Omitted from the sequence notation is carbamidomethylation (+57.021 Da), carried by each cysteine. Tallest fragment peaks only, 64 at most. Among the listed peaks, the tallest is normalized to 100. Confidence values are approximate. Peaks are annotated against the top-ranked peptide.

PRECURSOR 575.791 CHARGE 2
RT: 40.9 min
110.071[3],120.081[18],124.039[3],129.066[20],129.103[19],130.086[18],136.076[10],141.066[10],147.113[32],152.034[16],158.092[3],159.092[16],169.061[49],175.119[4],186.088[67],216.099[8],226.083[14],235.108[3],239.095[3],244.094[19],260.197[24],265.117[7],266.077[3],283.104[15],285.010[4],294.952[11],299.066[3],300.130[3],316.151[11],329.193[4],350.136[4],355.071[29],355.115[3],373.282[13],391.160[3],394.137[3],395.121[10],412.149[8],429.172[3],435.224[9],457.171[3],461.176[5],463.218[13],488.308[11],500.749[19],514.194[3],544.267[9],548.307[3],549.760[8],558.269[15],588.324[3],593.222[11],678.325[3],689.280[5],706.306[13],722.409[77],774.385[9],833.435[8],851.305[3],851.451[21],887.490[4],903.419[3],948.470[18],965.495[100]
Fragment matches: 120.081 is imm. F, 129.103 is y1-H2O+, 130.086 is y1-NH3+, 147.113 is y1+, 158.092 is a2+, 169.061 is b2-NH3+, 186.088 is b2+, 216.099 is int NE-CO, 226.083 is int NE-H2O, 235.108 is int FS, 244.094 is int NE, 260.197 is y2+, 283.104 is b3-NH3+, 300.130 is b3+, 316.151 is int SDI, 350.136 is int FSD, 373.282 is y3+, 391.160 is int NEF, 412.149 is b4-NH3+, 429.172 is b4+, 463.218 is int FSDI, 488.308 is y4+, 722.409 is y6+, 833.435 is y7-H2O+, 851.451 is y7+, 948.470 is y8-NH3+, 965.495 is y8+
Suggested sequence: GQNEFSDIIK [99%]
Molecular formula: C50H79N13O18
Matched intensity: 67%
Bonds covered: 7 of 9
Source protein: Utrophin (UTRN, P46939)
Location: 14-23
Organism: Homo sapiens
Neutral mass: 1149.567 Da

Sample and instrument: The material is from Homo sapiens. Method used for fragmentation: HCD.